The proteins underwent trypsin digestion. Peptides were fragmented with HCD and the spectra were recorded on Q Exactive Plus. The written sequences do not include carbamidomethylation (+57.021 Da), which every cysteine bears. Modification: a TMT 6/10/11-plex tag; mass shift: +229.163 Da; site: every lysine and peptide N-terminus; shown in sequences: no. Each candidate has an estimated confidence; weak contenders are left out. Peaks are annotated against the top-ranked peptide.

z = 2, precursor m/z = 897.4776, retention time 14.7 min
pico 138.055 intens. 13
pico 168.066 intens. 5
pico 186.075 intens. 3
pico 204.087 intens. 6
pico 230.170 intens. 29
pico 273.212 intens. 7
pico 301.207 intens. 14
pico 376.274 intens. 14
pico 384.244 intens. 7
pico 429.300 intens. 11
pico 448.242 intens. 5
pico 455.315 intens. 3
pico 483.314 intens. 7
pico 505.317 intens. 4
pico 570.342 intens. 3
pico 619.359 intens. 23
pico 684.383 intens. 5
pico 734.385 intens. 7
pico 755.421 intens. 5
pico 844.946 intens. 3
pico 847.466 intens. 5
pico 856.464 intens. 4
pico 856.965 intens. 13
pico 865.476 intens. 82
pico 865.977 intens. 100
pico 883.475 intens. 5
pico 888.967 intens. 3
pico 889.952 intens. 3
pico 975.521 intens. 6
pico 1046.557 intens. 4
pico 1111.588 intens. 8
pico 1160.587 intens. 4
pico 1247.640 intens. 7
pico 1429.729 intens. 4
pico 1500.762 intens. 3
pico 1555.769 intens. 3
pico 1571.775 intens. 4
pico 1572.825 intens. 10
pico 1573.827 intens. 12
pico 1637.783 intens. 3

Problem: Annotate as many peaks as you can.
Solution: 376.274 = y1 +K | 505.317 = y2 +E | 619.359 = y3 +N | 734.385 = y4 +D | 847.466 = y5 +L | 975.521 = y6 +Q | 1046.557 = y7 +A | 1247.640 = y9 +SN | 301.207 = b1 +A | 448.242 = b2 +M(ox) | 384.244 = b2-CH4SO | 483.314 = b3-CH4SO | 570.342 = b4-CH4SO | 684.383 = b5-CH4SO | 755.421 = b6-CH4SO | 883.475 = b7-CH4SO | 1111.588 = b9-CH4SO | 273.212 = a1 | 865.476 = parent-CH4SO(2+) | 888.967 = parent-NH3(2+) | 230.170 = tag ion | 865.977 = parent-CH4SO(2+) iso1

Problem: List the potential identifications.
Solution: AM(ox)VSNAQLDNEK
Probability: 0.99
Close rivals: none found

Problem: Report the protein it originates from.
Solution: LRR binding FLII interacting protein 1 (LRRFIP1, A0A8V0YDF0), residues 300 to 311; it is shared, with other genes numbering 1.

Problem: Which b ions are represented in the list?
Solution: b1 and b2.

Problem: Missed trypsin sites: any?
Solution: No missed sites.

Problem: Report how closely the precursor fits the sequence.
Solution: The error is +0.6 ppm relative to the theoretical m/z of 897.4770.